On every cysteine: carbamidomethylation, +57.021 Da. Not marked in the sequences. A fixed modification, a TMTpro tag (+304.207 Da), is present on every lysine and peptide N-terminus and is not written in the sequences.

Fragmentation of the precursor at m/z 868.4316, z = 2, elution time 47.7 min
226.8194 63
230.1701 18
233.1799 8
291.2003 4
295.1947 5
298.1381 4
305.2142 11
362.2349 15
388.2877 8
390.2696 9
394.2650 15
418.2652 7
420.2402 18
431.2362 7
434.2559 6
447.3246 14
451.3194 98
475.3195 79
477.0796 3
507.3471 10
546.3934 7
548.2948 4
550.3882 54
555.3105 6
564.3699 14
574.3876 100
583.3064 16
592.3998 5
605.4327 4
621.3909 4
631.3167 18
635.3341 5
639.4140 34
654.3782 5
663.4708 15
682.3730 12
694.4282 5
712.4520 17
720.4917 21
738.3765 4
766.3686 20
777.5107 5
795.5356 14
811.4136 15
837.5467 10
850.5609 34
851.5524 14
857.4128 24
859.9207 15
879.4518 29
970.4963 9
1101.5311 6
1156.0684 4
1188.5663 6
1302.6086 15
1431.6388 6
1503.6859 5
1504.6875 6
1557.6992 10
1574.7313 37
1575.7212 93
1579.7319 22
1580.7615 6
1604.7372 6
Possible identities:
1. ENSMLPEAEQQR | 90%
Elemental formula: C65[13C]7H119N19[15N]2O26S; Bond coverage: 7 of 11; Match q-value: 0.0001; Measured neutral mass: 1734.849 Da
Fragment matches:
305.2142: intact tag
431.2362: y(3)
434.2559: b(1)
548.2948: b(2)
631.3167: y(5)
635.3341: b(3)
738.3765: a(4)
766.3686: b(4)
857.4128: y(7)
859.9207: parent-NH3++
879.4518: b(5)
970.4963: y(8)
1101.5311: y(9)
1188.5663: y(10)
1302.6086: y(11)

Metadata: Proteins were proteolysed with trypsin. Acquisition instrument: Orbitrap Fusion Lumos.